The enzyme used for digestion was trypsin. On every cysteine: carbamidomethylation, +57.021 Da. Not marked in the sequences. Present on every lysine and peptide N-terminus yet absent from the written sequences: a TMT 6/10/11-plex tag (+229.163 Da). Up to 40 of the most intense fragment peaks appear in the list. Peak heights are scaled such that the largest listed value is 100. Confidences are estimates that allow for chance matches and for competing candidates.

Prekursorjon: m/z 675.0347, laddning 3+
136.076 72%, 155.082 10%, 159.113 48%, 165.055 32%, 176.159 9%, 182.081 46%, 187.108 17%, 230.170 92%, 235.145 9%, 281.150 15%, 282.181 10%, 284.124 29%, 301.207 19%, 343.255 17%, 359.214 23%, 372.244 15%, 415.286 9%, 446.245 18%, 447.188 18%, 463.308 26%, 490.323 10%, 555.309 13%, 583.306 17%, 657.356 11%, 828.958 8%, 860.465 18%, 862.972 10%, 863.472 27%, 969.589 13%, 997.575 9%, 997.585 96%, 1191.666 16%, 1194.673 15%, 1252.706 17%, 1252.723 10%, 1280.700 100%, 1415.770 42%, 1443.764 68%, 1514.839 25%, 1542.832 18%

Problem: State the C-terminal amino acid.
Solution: Tyrosine, written Y.

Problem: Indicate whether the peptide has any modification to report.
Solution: No, nothing to report.

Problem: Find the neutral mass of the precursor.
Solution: 2022.082 Da, obtained as 3 × (m/z − 1.00728).

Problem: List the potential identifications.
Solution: ESHGKPGEYVLSVY (99%)

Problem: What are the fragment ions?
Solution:
mz,ion
136.076,immonium Y
155.082,internal PG
159.113,internal SV-CO
182.081,y1
187.108,internal SV
230.170,whole tag
281.150,y2
284.124,internal PGE
359.214,b1
415.286,internal GK
446.245,b2
447.188,internal PGEY
555.309,a3
583.306,b3
862.972,b12-H2O++
863.472,b12-NH3++
969.589,a5
997.585,b5
1252.706,a8
1280.700,b8
1415.770,a9
1443.764,b9
1514.839,a10
1542.832,b10

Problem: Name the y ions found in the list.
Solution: y1 and y2.

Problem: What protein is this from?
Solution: Tyrosine-protein kinase Fer (FER, P16591), residues 484 to 497.

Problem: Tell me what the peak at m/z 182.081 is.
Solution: The m/z 182.081 peak is y1, meaning the last residue (Y), charge 1+.

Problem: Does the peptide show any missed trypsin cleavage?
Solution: None present.